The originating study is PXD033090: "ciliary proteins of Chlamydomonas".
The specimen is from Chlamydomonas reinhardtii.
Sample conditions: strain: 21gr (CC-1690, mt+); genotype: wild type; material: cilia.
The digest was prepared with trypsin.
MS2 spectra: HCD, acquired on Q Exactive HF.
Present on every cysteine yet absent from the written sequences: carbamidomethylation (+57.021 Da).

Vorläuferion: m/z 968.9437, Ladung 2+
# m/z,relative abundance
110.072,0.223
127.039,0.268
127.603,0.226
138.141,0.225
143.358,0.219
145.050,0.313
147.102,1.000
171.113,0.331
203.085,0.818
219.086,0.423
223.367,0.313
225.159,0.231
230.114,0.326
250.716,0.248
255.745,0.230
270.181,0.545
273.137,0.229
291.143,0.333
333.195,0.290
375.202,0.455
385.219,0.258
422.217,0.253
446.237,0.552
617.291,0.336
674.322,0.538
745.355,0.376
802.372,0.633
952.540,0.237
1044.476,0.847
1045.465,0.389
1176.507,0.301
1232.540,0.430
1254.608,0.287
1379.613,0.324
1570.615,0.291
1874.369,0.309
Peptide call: MALQNFGMGGGAGAGGNAGGGGK, probability 90%
Molecular formula: C78H125N27O27S2
Calculated monoisotopic mass: 1935.8680 Da
Precursor error: +2.5 ppm
Protein: 1,3-beta-glucan synthase (CHLRE_13g574900v5, A0A2K3CZX6)
Location: 1061-1083
Organism: Chlamydomonas reinhardtii
Observed mass: 1935.873 Da
Stretches of unproven order: M1-A2, L3-N5, G7-M8, G9-A12, G16-N17, G19-K23
Matched peaks: {"1044.476": "y15", "203.085": "b2", "802.372": "y11", "446.237": "y6", "674.322": "y9", "375.202": "y5", "1232.540": "y17", "745.355": "y10", "617.291": "y8", "1379.613": "y18"}